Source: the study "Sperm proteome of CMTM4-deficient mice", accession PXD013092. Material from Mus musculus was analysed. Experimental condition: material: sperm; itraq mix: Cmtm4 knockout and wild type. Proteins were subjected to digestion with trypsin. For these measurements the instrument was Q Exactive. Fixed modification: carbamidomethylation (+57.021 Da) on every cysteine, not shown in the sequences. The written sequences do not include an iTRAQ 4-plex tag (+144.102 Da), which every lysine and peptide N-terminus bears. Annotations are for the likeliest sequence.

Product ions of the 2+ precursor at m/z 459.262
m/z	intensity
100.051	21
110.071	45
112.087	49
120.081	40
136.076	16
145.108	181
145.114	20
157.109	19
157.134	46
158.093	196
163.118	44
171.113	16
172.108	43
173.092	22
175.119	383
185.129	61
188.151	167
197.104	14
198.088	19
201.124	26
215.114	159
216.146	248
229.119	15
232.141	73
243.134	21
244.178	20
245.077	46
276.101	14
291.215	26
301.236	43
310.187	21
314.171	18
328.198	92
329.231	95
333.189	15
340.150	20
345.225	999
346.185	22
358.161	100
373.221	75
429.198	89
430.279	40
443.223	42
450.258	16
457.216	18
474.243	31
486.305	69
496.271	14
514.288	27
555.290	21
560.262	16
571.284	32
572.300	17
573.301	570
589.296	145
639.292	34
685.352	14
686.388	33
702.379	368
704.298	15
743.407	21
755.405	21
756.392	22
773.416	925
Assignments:
y1	175.119
y2	232.141
y3	345.225
y5	589.296
y6	702.379
b1	216.146
b2	329.231
b4	573.301
b5	686.388
b6	743.407
y1-18	157.109
y1-17	158.093
y2-17	215.114
y3-17	328.198
y4-17	443.223
y5-18	571.284
y6-17	685.352
b4-18	555.290
a1	188.151
a2	301.236
a3	430.279
p-18(2+)	450.258
internal LG	171.113
internal DL-28	201.124
internal DL	229.119
internal LE	243.134
internal ED	245.077
internal LED-18	340.150
internal LED	358.161
imm. R-17	112.087
tag ion	145.108
Best candidate: ALEDLGR
Conf.: 0.95
PTMs: only the fixed ones
Theoretical neutral mass: 916.5100 Da
Share of listed intensity explained: 69%
Bonds covered: 5 of 6
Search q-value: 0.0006
Protein: Long-chain-fatty-acid--CoA ligase 1 (Acsl1, P41216)
Position in protein: 251-257
Order not fixed by the main ion series: E3-D4